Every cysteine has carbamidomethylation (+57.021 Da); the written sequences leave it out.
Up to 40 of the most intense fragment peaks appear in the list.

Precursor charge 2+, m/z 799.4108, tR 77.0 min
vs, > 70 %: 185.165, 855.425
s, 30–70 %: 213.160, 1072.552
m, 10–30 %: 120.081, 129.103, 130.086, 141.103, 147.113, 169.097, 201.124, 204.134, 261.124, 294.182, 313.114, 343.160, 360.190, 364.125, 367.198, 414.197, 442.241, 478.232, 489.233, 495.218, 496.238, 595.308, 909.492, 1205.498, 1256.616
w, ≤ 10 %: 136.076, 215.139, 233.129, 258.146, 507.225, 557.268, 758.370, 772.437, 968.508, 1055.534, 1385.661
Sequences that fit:
1) VIEGGSSLPYVEYGK (confidence 99%)
Mods: none
Chemical formula: C73H112N16O24
Precursor error: +2.2 ppm
Residues whose order the peaks leave open: V1-I2, G4-S6
Explained peaks:
ion	m/z
y1-18	129.10
y1-17	130.09
Y immonium	136.08
y1	147.11
a2	185.17
internal SL	201.12
y2	204.13
b2	213.16
internal PY-28	233.13
internal PY	261.12
internal PYV	360.19
y3	367.20
y4-18	478.23
internal PYVE	489.23
y4	496.24
y5	595.31
y6	758.37
y7	855.43
y8	968.51
y9	1055.53
y12	1256.62
y13	1385.66

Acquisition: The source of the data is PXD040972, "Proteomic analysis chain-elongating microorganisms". A chain-elongating enrichment culture dominated by Clostridium kluyveri was grown in batch bioreactors with ethanol as the only substrate (or with added acetate or butyrate) to test whether the catabolic stoichiometry shifts, for example to direct ethanol-to-hexanoate conversion. Whole-cell shotgun proteomics compared biomass from the inoculum with samples taken at the start of later metabolic phases of the ethanol-only batch, each injected in technical replicate. The sample: organism: Clostridium kluyveri-dominated enrichment culture; material: cell pellet; medium: mineral medium. The proteins underwent trypsin digestion. Data were collected with HCD fragmentation on Q Exactive.